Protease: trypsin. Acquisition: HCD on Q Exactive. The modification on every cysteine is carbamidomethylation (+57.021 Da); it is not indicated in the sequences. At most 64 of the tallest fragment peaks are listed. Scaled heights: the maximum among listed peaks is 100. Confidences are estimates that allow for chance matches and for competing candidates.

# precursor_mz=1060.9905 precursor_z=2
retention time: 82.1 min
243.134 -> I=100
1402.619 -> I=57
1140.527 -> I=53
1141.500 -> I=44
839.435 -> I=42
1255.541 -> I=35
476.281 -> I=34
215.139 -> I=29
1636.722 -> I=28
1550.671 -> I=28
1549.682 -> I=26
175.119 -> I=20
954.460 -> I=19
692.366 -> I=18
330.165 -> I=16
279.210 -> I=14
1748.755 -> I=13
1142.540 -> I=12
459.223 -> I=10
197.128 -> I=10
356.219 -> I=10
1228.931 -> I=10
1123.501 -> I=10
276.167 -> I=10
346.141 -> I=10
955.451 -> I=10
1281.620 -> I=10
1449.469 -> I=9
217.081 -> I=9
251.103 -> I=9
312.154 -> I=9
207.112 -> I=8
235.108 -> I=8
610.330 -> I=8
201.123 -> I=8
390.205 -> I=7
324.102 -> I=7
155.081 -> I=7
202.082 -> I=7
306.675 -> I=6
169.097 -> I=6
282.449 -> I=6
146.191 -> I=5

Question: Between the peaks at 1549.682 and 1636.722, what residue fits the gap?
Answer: The interval measures 87.040 and matches serine (S), residue mass 87.032.

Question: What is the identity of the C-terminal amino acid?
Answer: R = arginine.

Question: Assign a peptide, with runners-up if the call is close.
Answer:
#1 LEIESFFDGEDFSESLTR 99%

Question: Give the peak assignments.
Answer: {"y_1": 175.12, "int(SL)": 201.12, "int(SF-CO)": 207.11, "a_2": 215.14, "int(ES)": 217.08, "int(SF)": 235.11, "b_2": 243.13, "y_2": 276.17, "int(IES-H2O)": 312.15, "int(IES)": 330.17, "b_3": 356.22, "y_4": 476.28, "y_6": 692.37, "y_7": 839.44, "y_8": 954.46, "y_10-NH3": 1123.50, "y_10": 1140.53, "y_11": 1255.54, "y_12": 1402.62, "y_13": 1549.68, "y_14": 1636.72, "y_15-NH3": 1748.76}

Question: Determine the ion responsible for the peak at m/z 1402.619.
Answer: mz=1402.619; ion=y_12; description=the last 12 residues (FDGEDFSESLTR), charge 1+

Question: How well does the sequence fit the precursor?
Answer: That is an error of +3.7 ppm, since the calculated m/z is 1060.9866.

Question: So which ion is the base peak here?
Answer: m/z 243.134 represents b_2, namely the first 2 residues (LE), charge 1+.

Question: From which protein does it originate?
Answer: Uncharacterized protein (RRG08_029548, A0AAE0XWC5), residues 328 to 345.